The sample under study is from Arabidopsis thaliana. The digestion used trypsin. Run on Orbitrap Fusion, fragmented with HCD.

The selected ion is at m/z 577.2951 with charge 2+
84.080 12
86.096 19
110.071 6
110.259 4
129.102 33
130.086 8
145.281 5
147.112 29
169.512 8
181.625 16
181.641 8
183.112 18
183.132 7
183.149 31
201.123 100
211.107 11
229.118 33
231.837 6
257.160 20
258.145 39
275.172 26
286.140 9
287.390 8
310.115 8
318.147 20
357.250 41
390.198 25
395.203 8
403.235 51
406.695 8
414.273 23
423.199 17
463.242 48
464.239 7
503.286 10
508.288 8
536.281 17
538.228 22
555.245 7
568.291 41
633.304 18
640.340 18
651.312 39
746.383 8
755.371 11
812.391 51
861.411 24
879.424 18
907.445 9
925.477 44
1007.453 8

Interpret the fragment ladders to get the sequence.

The precursor's neutral mass is 1152.576 Da, given m/z 577.2951 and charge 2+.

Start at 19.018 (water plus a proton) and follow the y series from the C-terminus:
y1 147.112: +128.094 = K
y2 275.172: +128.060 = Q
y3 390.198: +115.026 = D
y4 503.286: +113.088 = L/I
y5 640.340: +137.054 = H
y6 755.371: +115.031 = D
y7 812.391: +57.020 = G
y8 925.477: +113.086 = L/I
Mass difference, last y ion to MH+: 228.11 = possibly D + L/I, or E + V, or M + P (order not shown)

b series, N-terminal residue first, counted from a proton (1.007):
b2 229.118: +228.111 = possibly D + L/I, or E + V, or M + P (order not shown)
b 651.312: +422.194 = residues not identified by this step
b 879.424: +228.112 = possibly D + L/I, or E + V, or M + P (order not shown)
Interval from the last b ion to the full peptide (MH+ less H2O): 256.15 = possibly K + Q (order not shown)

That gives [228.111 Da]LGDHLDQK; these steps do not settle the rest. Each L may be isoleucine.

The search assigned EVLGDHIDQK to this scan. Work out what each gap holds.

228.111 = EV (calculated 228.111)
The peptide's calculated mass is 1152.578 Da.

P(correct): 99%
Labelled peaks:
147.112 → y1
275.172 → y2
390.198 → y3
503.286 → y4
640.340 → y5
755.371 → y6
812.391 → y7
406.695 → y7 2+
925.477 → y8
463.242 → y8 2+
229.118 → b2
651.312 → b6
879.424 → b8
129.102 → y1-H2O
130.086 → y1-NH3
257.160 → y2-H2O
258.145 → y2-NH3
211.107 → b2-H2O
633.304 → b6-H2O
746.383 → b7-H2O
861.411 → b8-H2O
201.123 → a2
568.291 → p-H2O 2+
286.140 → int(LGD)
310.115 → int(GDH)
423.199 → int(LGDH)
84.080 → imm K-NH3
86.096 → imm L/I
110.071 → imm H